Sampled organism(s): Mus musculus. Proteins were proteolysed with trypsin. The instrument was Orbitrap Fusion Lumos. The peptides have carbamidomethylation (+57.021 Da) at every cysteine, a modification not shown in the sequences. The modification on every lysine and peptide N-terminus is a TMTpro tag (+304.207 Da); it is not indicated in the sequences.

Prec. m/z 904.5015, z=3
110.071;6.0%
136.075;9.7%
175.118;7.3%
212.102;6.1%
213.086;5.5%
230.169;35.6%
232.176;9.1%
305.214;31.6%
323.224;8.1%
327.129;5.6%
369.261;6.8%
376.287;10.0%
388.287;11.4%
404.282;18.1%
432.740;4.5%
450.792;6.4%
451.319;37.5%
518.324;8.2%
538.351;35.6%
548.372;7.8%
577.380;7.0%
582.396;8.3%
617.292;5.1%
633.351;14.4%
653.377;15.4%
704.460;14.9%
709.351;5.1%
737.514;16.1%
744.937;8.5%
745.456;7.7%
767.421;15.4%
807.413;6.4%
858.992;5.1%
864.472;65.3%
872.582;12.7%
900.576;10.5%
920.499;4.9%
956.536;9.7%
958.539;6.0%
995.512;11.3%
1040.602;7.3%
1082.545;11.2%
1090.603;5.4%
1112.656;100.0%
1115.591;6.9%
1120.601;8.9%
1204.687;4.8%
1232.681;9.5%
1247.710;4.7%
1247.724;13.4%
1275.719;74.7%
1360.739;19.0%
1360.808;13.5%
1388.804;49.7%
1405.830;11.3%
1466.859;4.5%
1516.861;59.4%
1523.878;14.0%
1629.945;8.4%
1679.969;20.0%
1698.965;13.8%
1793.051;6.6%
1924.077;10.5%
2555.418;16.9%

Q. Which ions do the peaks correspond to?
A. 136.075 -> imm Y, 212.102 -> PN internal, 213.086 -> PD internal, 305.214 -> whole tag, 327.129 -> PND internal, 369.261 -> b(1)++, 432.740 -> y(5)++, 450.792 -> b(2)++, 451.319 -> y(1), 538.351 -> y(2), 617.292 -> PDYIQ internal, 653.377 -> y(3), 737.514 -> b(1), 767.421 -> y(4), 858.992 -> b(9)++, 864.472 -> y(5), 872.582 -> a(2), 900.576 -> b(2), 995.512 -> y(6), 1082.545 -> y(7), 1112.656 -> b(4), 1247.724 -> a(5), 1275.719 -> b(5), 1360.808 -> a(6), 1388.804 -> b(6), 1516.861 -> b(7), 1629.945 -> b(8), 1698.965 -> b(9)-H2O

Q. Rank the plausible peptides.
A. KYPDYIQISMPNDSK (confidence 99%)

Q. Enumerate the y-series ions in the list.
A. y1, y2, y3, y4, y5, y6 and y7.

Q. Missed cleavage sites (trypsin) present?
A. Yes, 1: after K1.